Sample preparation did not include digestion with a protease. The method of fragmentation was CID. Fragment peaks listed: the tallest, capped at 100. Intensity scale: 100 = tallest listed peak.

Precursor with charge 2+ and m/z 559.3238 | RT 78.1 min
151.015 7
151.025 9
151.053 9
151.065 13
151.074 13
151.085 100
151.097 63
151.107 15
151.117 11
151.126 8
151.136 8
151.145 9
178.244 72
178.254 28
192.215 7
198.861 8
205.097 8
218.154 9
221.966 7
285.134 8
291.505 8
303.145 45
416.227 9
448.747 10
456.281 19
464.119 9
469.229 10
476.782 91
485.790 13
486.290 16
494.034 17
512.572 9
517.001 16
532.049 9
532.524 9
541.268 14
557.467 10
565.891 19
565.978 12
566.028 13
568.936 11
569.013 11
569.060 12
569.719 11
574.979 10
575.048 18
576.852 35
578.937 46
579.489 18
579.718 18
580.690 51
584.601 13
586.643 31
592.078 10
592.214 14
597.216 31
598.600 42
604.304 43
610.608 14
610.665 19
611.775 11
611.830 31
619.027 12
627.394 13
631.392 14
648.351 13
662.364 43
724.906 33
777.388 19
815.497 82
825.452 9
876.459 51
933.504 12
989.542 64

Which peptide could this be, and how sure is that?
- KLVDFVIHF [confident, 99%]

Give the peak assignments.
- 285.134: y2-H2O
- 303.145: y2
- 416.227: y3
- 456.281: b4
- 476.782: b8++
- 662.364: y5
- 777.388: y6
- 815.497: b7
- 876.459: y7
- 989.542: y8